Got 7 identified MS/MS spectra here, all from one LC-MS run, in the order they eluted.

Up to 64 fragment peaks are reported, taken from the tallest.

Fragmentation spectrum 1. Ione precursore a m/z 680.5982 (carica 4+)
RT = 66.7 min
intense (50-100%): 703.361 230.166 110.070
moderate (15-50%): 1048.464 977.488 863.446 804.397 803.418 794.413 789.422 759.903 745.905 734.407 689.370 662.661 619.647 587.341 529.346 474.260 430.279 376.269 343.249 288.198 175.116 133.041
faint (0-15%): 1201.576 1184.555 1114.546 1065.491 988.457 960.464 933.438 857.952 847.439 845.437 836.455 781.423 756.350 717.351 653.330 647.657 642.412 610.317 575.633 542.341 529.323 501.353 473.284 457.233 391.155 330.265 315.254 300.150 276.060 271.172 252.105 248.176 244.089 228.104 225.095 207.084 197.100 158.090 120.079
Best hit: (+229.16)-ISVC(+57.02)DEDK(+229.16)LSHNEFIGEIR
Probability correct: 0.99
Calculated monoisotopic mass: 2718.4053 Da; Intensity explained: 86%; Organism: Mus musculus
Identified fragments:
- H immonium, 110.070
- whole tag, 230.166
- b8 2+, 703.361
- b10 2+, 803.418
- y2, 288.198
- y6, 734.407
- y8, 977.488
- y4, 474.260
- y5, 587.341
- b9 2+, 759.903
- y1, 175.116
- b10-H2O 2+, 794.413
- y7, 863.446
- b5, 804.397
- b7, 1048.464
- b3, 529.346
- b2, 430.279
- b13 3+, 662.661
- b12 3+, 619.647
- C(cam) immonium, 133.041
- b4, 689.370
- b1, 343.249
- F immonium, 120.079
- internal-DK(+229.16), 473.284
- y9, 1114.546
- a1, 315.254
- y8-NH3, 960.464
- internal-SH, 225.095
- y2-NH3, 271.172
- internal-NE, 244.089
- internal-HN, 252.105
- a3, 501.353
- y7-H2O, 845.437
- internal-DEDK(+229.16), 717.351
- y10, 1201.576
- internal-IGE, 300.150
- y4-NH3, 457.233
- y1-NH3, 158.090
- internal-NEF, 391.155
- internal-SH-CO, 197.100
- internal-SH-H2O, 207.084
- b6, 933.438
- internal-C(+57.02)D, 276.060
- y10-NH3, 1184.555
- y12 2+, 836.455

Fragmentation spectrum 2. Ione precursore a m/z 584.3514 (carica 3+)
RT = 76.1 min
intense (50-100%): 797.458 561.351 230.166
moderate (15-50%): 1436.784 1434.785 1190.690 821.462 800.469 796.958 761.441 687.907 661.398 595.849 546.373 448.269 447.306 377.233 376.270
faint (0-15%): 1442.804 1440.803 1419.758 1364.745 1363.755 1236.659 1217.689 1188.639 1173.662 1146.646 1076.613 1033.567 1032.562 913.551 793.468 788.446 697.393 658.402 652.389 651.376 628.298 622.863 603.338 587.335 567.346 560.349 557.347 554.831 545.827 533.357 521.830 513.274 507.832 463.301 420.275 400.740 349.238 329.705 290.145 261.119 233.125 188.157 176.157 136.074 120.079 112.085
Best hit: (+229.16)-FALPYIRDVAK(+229.16)
Probability correct: 0.99
Calculated monoisotopic mass: 1750.0547 Da; Intensity explained: 60%; Organism: Mus musculus
Identified fragments:
- b3, 561.351
- whole tag, 230.166
- b2, 448.269
- b5, 821.462
- y4, 661.398
- y2, 447.306
- y3, 546.373
- y5-NH3, 800.469
- b1, 377.233
- y1, 376.270
- y8 2+, 595.849
- y8, 1190.690
- y10 2+, 687.907
- b8 2+, 603.338
- y8-NH3, 1173.662
- a1, 349.238
- a5, 793.468
- y9 2+, 652.389
- y6-NH3, 913.551
- internal-PY, 261.119
- y8-NH3 2+, 587.335
- a3, 533.357
- internal-PY-CO, 233.125
- a2, 420.275
- Y immonium, 136.074
- F immonium, 120.079
- b4, 658.402
- b7 2+, 545.827
- b8-NH3, 1188.639
- R-NH3 immonium, 112.085
- y5-NH3 2+, 400.740
- y7-NH3, 1076.613

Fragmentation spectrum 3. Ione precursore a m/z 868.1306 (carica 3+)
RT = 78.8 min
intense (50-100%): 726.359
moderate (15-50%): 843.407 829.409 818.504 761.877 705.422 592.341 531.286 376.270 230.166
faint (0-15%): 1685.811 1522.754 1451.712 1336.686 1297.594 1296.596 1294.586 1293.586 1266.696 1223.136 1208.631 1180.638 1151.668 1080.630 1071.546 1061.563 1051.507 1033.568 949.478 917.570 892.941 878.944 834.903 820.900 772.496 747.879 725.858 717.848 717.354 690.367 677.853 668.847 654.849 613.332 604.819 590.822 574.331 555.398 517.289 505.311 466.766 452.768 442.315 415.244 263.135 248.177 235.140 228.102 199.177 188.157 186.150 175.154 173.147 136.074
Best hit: (+229.16)-GQK(+229.16)C(+57.02)EFQDAYVLLSEK(+229.16)
Probability correct: 0.99
Calculated monoisotopic mass: 2601.4081 Da; Intensity explained: 80%; Organism: Mus musculus
Identified fragments:
- b8 2+, 726.359
- b9 2+, 761.877
- y3, 592.341
- y4, 705.422
- y5, 818.504
- whole tag, 230.166
- b10 2+, 843.407
- y1, 376.270
- b5 2+, 531.286
- b7 2+, 668.847
- y2, 505.311
- b11 2+, 892.941
- y6, 917.570
- b6 2+, 604.819
- y8, 1151.668
- Y immonium, 136.074
- y7, 1080.630
- b8-NH3 2+, 717.848
- b8, 1451.712
- y9, 1266.696
- b12 2+, 949.478
- b5, 1061.563
- b4 2+, 466.766
- b8-H2O 2+, 717.354
- b10-NH3 2+, 834.903
- b10, 1685.811
- b2, 415.244
- b3, 772.496
- y3-H2O, 574.331
- b9, 1522.754
- b7, 1336.686
- a6, 1180.638
- a5, 1033.568
- internal-YV-CO, 235.140
- internal-YV, 263.135
- b6, 1208.631

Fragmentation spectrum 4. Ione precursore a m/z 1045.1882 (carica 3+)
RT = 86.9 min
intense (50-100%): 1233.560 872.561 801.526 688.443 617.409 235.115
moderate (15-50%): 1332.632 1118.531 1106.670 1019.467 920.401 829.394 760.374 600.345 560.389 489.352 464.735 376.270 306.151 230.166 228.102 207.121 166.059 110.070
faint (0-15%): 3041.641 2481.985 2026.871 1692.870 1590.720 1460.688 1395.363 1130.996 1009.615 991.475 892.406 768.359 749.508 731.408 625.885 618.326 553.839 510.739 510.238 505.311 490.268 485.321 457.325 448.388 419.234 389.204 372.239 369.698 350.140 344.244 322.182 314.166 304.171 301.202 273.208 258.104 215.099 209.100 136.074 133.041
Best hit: (+229.16)-AALDC(+57.02)STSHLDEFYSDPHAVAGALK(+229.16)
Probability correct: 0.90
Calculated monoisotopic mass: 3132.5592 Da; Intensity explained: 45%; Organism: Mus musculus
Identified fragments:
- y5, 688.443
- y4, 617.409
- b4, 600.345
- y1, 376.270
- whole tag, 230.166
- b14 2+, 920.401
- internal-PHA, 306.151
- H immonium, 110.070
- b5, 760.374
- y2, 489.352
- b6-H2O, 829.394
- y3, 560.389
- b3, 485.321
- b1, 301.202
- b2, 372.239
- C(cam) immonium, 133.041
- a2, 344.244
- a3, 457.325
- Y immonium, 136.074
- internal-DPH, 350.140
- a1, 273.208

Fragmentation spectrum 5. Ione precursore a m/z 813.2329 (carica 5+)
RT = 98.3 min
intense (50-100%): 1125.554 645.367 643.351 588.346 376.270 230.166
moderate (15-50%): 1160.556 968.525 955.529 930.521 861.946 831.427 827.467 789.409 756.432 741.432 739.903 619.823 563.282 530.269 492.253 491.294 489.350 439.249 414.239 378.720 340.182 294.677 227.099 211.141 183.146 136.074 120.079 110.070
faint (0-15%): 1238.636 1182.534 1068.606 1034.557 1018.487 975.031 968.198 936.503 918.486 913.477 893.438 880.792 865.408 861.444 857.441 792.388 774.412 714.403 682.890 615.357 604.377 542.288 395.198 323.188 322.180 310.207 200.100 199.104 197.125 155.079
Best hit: (+229.16)-DNALLAQLIQDK(+229.16)LDAYK(+229.16)ADDPTMGEGPDK(+229.16)
Probability correct: 0.99
Calculated monoisotopic mass: 4061.1802 Da; Intensity explained: 49%; Organism: Mus musculus
Identified fragments:
- b4, 643.351
- y1, 376.270
- y3, 588.346
- y4, 645.367
- whole tag, 230.166
- b5, 756.432
- b3, 530.269
- y2, 491.294
- y3 2+, 294.677
- b7, 955.529
- y6, 831.427
- b6, 827.467
- y9, 1160.556
- Y immonium, 136.074
- b8, 1068.606
- internal-PT, 199.104
- internal-GP, 155.079
- y4 2+, 323.188
- b20 3+, 968.198
- internal-AQ, 200.100
- a4, 615.357
- y15-NH3 2+, 1018.487
- y5, 774.412

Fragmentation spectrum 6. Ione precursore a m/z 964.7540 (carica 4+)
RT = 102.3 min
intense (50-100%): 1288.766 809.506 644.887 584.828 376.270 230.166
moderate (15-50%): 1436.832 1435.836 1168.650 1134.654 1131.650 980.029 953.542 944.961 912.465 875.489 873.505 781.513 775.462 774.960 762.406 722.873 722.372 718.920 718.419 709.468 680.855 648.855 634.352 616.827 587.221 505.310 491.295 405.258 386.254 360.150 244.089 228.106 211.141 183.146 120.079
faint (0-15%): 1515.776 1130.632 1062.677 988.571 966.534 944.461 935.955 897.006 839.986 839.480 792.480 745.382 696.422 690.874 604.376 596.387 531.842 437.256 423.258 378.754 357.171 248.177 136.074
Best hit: (+229.16)-M(+15.99)RNIIPFDQM(+15.99)TIDDLNEIFPETK(+229.16)LDK(+229.16)
Probability correct: 0.90
Calculated monoisotopic mass: 3855.0407 Da; Intensity explained: 55%; Organism: Mus musculus
Identified fragments:
- y7 2+, 644.887
- y1, 376.270
- whole tag, 230.166
- y7, 1288.766
- b5-CH4SO, 809.506
- y8 2+ isotope, 718.920
- y8 2+, 718.419
- y8 isotope, 1436.832
- b8 2+, 616.827
- y8, 1435.836
- b5, 873.505
- y9 2+ isotope, 775.462
- b8-CH4SO, 1168.650
- y2, 491.295
- b9 2+, 680.855
- F immonium, 120.079
- y9 2+, 774.960
- internal-PFD, 360.150
- internal-LNE, 357.171
- y10 2+ isotope, 839.986
- y3, 604.376
- b4-CH4SO, 696.422
- b5 2+, 437.256
- y5, 1062.677
- y10 2+, 839.480
- y5 2+, 531.842

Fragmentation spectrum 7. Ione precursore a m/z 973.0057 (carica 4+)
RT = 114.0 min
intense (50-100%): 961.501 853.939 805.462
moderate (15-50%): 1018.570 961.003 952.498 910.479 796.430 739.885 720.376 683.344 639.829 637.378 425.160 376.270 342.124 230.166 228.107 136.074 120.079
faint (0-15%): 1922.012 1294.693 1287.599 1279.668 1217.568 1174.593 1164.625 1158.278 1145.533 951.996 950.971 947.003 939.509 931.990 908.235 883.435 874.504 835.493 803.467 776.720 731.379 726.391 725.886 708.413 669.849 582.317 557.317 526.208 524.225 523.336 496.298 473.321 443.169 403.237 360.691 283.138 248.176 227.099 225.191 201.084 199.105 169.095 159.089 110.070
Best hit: (+229.16)-K(+229.16)GEFAGDDSLLDLTPEDTVFYVGGVPANFK(+229.16)
Probability correct: 0.99
Calculated monoisotopic mass: 3888.0442 Da; Intensity explained: 73%; Organism: Mus musculus
Identified fragments:
- y5, 805.462
- b12 2+, 853.939
- b14 2+ isotope, 961.501
- Y immonium, 136.074
- b10 2+, 739.885
- b8 2+, 639.829
- b13 2+, 910.479
- y1, 376.270
- b14 2+, 961.003
- F immonium, 120.079
- y8, 1018.570
- whole tag, 230.166
- b14-NH3 2+, 952.498
- internal-PED, 342.124
- b9 2+, 683.344
- b11 2+, 796.430
- y3, 637.378
- b14-H2O 2+, 951.996
- y4, 708.413
- internal-PE, 227.099
- y2, 523.336
- b7 2+, 582.317
- internal-TPED, 443.169
- y5 2+, 403.237
- internal-TP, 199.105
- internal-PAN, 283.138
- internal-PA, 169.095
- b5 2+, 496.298
- b10-NH3 2+, 731.379

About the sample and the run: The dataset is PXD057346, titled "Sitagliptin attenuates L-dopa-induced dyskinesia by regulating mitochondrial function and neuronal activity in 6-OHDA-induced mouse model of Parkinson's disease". The sample material stems from Mus musculus. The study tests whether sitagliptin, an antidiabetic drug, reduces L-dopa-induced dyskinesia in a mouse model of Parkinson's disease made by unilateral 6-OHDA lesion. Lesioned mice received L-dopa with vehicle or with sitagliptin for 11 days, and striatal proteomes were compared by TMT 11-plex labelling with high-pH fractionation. Experimental condition: run type: fraction series; material: striatum; mixed conditions: vehicle + L-dopa and sitagliptin + L-dopa; fraction: fraction 05. Digested with trypsin. Data were collected with HCD fragmentation on Orbitrap Exploris 240.